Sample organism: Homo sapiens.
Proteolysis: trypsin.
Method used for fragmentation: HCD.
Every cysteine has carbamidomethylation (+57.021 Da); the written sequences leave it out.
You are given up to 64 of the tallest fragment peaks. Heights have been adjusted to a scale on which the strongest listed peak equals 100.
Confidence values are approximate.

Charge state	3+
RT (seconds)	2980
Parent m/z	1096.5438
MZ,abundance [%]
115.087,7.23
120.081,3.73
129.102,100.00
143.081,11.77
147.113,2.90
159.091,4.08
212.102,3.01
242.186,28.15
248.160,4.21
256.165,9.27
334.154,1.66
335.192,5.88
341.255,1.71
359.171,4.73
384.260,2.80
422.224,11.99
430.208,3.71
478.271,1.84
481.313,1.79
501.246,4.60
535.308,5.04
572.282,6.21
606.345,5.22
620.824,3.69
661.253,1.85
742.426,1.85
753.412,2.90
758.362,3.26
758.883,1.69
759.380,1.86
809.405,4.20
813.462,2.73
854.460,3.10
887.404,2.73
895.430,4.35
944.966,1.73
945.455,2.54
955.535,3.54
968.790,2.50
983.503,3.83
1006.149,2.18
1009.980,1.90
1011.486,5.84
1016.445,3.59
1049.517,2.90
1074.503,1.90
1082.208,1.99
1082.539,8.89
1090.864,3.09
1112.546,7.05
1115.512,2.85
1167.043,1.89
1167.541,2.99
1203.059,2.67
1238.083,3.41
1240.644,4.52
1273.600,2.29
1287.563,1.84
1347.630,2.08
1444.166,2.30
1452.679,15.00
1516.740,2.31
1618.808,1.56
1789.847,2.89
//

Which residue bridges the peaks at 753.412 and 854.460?
With a residue mass of 101.048, threonine (T) matches the gap of 101.048.

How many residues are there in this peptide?
Peptide length = 29 residues.

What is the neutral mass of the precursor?
3286.610 Da, calculated as (m/z − 1.00728) × 3.

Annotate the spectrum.
a(1) 115.087; immonium F 120.081; y(1)-18 129.102; b(1) 143.081; y(1) 147.113; immonium W 159.091; internal PN 212.102; internal LK 242.186; y(2) 248.160; b(2) 256.165; y(3) 335.192; internal PNF 359.171; b(3) 384.260; y(4) 422.224; internal PNFA 430.208; b(9)^2 478.271; b(4) 481.313; internal PNFAA 501.246; y(5) 535.308; internal PNFAAA 572.282; y(6) 606.345; y(11)^2 620.824; b(6) 742.426; y(7) 753.412; y(13)^2 758.883; y(13)^2 iso1 759.380; y(14)^2 809.405; b(7) 813.462; y(8) 854.460; y(16)^2 895.430; y(17)^2 944.966; b(9) 955.535; y(26)^3 968.790; y(9) 983.503; y(27)^3 1011.486; parent-17^3 1090.864; y(10) 1112.546; y(20)^2 1167.043; y(20)^2 iso1 1167.541; y(22)^2 1238.083; y(11) 1240.644; y(23)^2 1273.600; y(26)-17^2 1444.166; y(26)^2 1452.679; y(13) 1516.740; y(16) 1789.847

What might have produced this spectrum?
  [Carbamyl]-VLKPNFAAAWEEVGDTFEKEETFALSSTK - very strong